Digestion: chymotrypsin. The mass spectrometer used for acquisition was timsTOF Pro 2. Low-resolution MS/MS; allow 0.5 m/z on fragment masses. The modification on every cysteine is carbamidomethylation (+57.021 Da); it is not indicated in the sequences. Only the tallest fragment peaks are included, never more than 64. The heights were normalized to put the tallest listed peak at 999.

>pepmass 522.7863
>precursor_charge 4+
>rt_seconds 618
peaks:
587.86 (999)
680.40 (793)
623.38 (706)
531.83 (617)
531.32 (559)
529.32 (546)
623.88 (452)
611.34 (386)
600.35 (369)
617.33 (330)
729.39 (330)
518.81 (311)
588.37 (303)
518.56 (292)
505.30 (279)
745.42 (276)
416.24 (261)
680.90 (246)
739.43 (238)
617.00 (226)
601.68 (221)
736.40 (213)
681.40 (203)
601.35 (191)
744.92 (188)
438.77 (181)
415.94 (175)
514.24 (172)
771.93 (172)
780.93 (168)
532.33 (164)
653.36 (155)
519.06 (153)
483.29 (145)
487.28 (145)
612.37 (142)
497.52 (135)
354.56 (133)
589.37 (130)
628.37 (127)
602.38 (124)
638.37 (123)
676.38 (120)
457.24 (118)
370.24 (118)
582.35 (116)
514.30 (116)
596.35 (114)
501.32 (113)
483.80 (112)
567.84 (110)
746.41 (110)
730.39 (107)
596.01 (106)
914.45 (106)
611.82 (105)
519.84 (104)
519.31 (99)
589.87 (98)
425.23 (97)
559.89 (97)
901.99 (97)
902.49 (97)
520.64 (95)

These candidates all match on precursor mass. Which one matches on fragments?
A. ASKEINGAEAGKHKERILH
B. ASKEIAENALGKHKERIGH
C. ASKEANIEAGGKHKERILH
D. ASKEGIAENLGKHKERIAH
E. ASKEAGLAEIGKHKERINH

Choice B (ASKEIAENALGKHKERIGH).

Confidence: 99%
Annotated peaks: 416.24 = b4, 501.32 = a5, 514.30 = b10++, 529.32 = b5, 531.32 = y9++, 582.35 = b6-H2O, 587.86 = y10++, 600.35 = b6, 601.35 = b6 M+1, 611.34 = y5, 623.38 = y11++, 680.40 = y12++, 729.39 = b7, 730.39 = b7 M+1, 739.43 = y6, 744.92 = y13++, 914.45 = b9